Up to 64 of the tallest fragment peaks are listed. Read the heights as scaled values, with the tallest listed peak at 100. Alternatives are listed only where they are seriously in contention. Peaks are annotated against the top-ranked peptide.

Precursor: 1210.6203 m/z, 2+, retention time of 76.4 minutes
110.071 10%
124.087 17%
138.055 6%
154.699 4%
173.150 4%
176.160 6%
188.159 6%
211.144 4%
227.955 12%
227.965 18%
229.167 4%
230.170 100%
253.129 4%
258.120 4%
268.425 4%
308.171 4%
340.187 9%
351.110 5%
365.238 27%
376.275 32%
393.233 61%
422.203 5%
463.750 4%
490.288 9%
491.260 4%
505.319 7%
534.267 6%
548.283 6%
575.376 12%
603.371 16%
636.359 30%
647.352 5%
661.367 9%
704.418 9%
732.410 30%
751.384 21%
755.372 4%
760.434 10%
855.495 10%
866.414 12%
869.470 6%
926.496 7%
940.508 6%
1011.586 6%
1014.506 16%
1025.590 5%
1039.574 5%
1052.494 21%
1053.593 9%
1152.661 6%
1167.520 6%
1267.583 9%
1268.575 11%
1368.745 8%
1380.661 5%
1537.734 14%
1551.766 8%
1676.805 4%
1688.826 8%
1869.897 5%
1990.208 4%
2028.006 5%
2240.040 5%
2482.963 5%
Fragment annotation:
* 376.28 = y1 +K[+229.1629]
* 505.32 = y2 +E
* 636.36 = y3 +M
* 751.38 = y4 +D
* 866.41 = y5 +D
* 1052.49 = y6 +W
* 1167.52 = y7 +N[+0.9840]
* 1268.58 = y8 +T
* 1551.77 = y11 +GII
* 1688.83 = y12 +H
* 2028.01 = y15 +PIE
* 1014.51 = y15²⁺
* 393.23 = b1 +[+229.1629]-Y
* 490.29 = b2 +P
* 603.37 = b3 +I
* 732.41 = b4 +E
* 869.47 = b5 +H
* 926.50 = b6 +G
* 1039.57 = b7 +I
* 1152.66 = b8 +I
* 1368.75 = b10 +TN[+0.9840]
* 365.24 = a1
* 575.38 = a3
* 704.42 = a4
* 1011.59 = a7
* 211.14 = int. PI
* 308.17 = int. HGI
* 340.19 = int. PIE
* 534.27 = int. PIEHG
* 647.35 = int. PIEHGI
* 110.07 = imm H
* 230.17 = cleaved tag
Interpretation: [+229.1629]-YPIEHGIITN[+0.9840]WDDMEK[+229.1629] - highly likely, 90%
Modified residues: a TMT 6/10/11-plex tag on the N-terminus, deamidation on N10 and a TMT 6/10/11-plex tag on K16 | Error: +5.2 ppm | Share of listed intensity explained: 70% | Cleavages seen: 15 of 15 | Precursor neutral mass: 2419.226 Da | Order not shown by the fragments: none

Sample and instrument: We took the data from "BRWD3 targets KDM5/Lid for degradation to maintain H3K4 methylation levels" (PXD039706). The biological material was derived from Drosophila melanogaster. Sample details: material: embryos; time: 18-24 h after egg laying; extract: anti-HA immunoprecipitation; mixed conditions: BRWD3-HA IP and Oregon-R control IP, 3 replicates each. Cleavage enzyme: trypsin. MS2 spectra: HCD, acquired on Orbitrap Fusion.